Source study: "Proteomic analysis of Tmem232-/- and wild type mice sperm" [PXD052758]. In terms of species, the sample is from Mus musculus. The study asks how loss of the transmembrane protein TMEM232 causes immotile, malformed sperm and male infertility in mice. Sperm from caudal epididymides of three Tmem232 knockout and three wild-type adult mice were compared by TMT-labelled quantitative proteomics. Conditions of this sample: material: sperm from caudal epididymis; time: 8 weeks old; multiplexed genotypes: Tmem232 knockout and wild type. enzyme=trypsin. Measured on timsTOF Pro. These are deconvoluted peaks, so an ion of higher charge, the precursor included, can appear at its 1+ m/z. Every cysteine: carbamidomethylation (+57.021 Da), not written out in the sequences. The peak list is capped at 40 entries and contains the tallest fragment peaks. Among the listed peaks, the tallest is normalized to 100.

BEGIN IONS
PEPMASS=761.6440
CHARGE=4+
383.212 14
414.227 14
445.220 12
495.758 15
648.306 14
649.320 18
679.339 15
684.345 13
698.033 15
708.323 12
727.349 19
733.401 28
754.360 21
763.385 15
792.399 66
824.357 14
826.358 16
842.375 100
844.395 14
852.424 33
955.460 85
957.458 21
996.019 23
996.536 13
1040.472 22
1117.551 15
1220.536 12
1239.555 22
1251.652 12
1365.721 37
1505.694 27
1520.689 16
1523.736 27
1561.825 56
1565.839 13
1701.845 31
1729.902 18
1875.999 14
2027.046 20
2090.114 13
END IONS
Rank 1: HIADLAGNPEVILPVPAFNVINGGSHAGNK with a sodium ion in place of a proton (+21.982 Da); the site is not settled (0.40)
Peak annotations:
- y_13-NH3++, 649.320
- y_14-H2O++, 684.345
- y_8, 727.349
- b_8, 792.399
- y_9-NH3, 824.357
- b_19++, 996.019
- b_10, 1040.472
- b_13, 1365.721
- b_15, 1561.825
- b_17, 1729.902
- b_20, 2090.114